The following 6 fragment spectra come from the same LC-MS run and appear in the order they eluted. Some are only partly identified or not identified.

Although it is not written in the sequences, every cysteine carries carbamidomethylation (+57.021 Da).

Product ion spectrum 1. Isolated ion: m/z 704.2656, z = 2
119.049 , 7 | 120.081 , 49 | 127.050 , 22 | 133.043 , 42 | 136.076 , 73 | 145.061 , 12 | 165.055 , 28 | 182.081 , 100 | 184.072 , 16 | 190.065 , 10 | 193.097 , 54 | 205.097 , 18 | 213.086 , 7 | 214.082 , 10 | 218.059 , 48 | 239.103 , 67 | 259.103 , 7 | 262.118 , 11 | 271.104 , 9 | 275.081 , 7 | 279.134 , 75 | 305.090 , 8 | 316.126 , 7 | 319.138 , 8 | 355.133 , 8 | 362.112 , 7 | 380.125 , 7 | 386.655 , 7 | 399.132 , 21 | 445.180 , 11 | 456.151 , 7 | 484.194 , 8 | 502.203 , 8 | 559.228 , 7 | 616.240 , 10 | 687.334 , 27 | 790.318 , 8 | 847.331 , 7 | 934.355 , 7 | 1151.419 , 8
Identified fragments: no assignments
Peptide: no confident match

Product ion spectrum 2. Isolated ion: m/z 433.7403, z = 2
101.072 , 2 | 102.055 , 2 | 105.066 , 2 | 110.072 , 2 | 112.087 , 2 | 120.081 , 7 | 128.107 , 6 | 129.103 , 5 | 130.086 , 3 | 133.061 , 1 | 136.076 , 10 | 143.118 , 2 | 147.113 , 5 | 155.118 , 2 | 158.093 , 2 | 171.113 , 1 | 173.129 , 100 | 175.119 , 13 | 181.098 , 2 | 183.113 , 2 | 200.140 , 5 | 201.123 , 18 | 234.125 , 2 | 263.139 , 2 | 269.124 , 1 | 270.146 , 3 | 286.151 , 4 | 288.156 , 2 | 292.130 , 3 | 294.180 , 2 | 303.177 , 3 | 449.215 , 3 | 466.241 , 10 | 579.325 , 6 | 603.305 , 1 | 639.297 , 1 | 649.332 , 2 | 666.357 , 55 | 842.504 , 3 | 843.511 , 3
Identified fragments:
y1: 175.119
y2: 303.177
y3: 466.241
y4: 579.325
y5: 666.357
b2: 201.123
b3: 288.156
y1-NH3: 158.093
y2-NH3: 286.151
y3-NH3: 449.215
y5-NH3: 649.332
b2-H2O: 183.113
b3-H2O: 270.146
a2: 173.129
internal-YQ: 292.130
immonium Q: 101.072
immonium R-NH3: 112.087
immonium Y: 136.076
Peptide: SISLYQR - moderate, 80%; something unlisted - very weak, 20%

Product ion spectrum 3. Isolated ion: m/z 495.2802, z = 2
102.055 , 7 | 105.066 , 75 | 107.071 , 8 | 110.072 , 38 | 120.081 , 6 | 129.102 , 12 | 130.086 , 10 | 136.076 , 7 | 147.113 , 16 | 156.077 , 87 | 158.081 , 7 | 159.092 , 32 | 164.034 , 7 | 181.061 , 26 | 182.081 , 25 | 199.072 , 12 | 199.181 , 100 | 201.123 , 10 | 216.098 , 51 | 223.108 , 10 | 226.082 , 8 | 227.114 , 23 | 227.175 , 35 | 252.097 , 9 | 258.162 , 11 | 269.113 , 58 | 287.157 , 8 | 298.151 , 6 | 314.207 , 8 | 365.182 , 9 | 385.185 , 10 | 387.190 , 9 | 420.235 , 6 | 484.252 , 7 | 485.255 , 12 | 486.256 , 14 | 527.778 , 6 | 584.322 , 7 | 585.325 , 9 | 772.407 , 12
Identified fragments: no assignments
Peptide: unassigned

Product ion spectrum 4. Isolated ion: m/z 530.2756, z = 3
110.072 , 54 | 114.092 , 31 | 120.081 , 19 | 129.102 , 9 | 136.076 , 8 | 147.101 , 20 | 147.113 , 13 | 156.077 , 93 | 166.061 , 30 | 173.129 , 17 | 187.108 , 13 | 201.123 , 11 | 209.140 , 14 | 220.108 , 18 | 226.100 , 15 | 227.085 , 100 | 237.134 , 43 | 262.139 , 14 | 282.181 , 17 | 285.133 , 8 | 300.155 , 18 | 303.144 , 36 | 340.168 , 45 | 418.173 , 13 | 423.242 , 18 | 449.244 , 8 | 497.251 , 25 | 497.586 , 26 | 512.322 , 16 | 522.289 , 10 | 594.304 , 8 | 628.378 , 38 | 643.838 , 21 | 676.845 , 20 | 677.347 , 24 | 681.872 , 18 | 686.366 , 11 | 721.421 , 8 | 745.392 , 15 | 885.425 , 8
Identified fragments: no assignments
Peptide: unidentified

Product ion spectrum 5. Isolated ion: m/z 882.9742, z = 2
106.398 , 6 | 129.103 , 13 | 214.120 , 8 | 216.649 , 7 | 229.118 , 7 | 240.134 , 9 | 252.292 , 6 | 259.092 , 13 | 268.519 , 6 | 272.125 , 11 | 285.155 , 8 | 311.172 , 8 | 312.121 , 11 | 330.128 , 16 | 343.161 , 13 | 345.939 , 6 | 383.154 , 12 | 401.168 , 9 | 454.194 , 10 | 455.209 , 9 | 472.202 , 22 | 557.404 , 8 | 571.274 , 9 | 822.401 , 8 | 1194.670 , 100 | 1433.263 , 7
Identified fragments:
y5: 557.404
y12: 1194.670
b2: 259.092
b3: 330.128
b4: 401.168
b5: 472.202
b6: 571.274
y1-H2O: 129.103
b3-H2O: 312.121
b4-H2O: 383.154
b5-H2O: 454.194
internal-AAA: 214.120
internal-DL: 229.118
internal-PAA: 240.134
internal-EAA: 272.125
internal-PAAA: 311.172
internal-EAAA: 343.161
Peptide: EEAAAVPAAAPDDLALLK - strong, 90%
Modifications: none; Theoretical neutral mass: 1763.9305 Da; Share of listed intensity explained: 81%; Bond coverage: 6 of 17

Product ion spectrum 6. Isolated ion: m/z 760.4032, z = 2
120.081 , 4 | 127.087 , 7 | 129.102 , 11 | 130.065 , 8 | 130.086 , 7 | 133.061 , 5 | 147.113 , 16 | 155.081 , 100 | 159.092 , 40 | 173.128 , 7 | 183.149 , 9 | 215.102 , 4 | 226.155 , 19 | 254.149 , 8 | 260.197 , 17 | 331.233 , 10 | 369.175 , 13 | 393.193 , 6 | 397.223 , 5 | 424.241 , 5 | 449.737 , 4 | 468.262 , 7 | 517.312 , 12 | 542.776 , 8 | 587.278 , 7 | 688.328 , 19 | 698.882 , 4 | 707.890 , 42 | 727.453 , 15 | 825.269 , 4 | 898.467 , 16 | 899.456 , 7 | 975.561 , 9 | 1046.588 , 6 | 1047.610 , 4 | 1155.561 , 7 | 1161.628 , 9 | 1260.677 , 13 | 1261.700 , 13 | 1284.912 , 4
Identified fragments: no assignments
Peptide: not identified

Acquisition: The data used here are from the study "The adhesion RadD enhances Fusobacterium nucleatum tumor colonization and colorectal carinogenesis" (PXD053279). The material is from Homo sapiens. The study asks which human colorectal cancer cell surface receptor binds the Fusobacterium nucleatum adhesin RadD. Biotinylated membrane proteins from wild type or radD-deleted F. nucleatum were immobilised on streptavidin resin as bait and incubated with HCT116 cell membrane proteins. The bound proteins were then identified by mass spectrometry. The sample: strain: HCT116 (prey membrane proteins); material: streptavidin pull-down eluate; genotype: radD deletion F. nucleatum bait; treatment: bait: biotinylated F. nucleatum membrane proteins. Proteolysis: trypsin. These are HCD spectra acquired on Q Exactive HF.